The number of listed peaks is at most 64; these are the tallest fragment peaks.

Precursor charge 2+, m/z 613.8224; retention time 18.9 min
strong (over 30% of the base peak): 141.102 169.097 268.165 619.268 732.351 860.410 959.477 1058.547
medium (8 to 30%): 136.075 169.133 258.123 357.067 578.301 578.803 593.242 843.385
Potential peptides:
#1 APVVQIDAEER: 99%
Formula: C52H87N15O19
Mass error: -0.0 ppm
Matched intensity: 82%
Bonds covered: 6 of 10
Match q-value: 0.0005
Neutral mass: 1225.630 Da
Order not shown by the fragments: D7-R11
Ion assignments:
m/z 619.268: y5
m/z 732.351: y6
m/z 860.410: y7
m/z 959.477: y8
m/z 1058.547: y9
m/z 578.301: y10++
m/z 169.097: b2
m/z 268.165: b3
m/z 843.385: y7-NH3
m/z 141.102: a2
m/z 578.803: y10++ isotope

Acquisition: Proteins briefly run into SDS-PAGE, excised as a single band, trypsin-digested; peptides analysed by LC-MS/MS on an Orbitrap Astral. Sample conditions: material: biological traces on historical clothing; extract: SDS-PAGE single band, trypsin digest. The proteins underwent trypsin digestion. Instrument = Orbitrap Astral.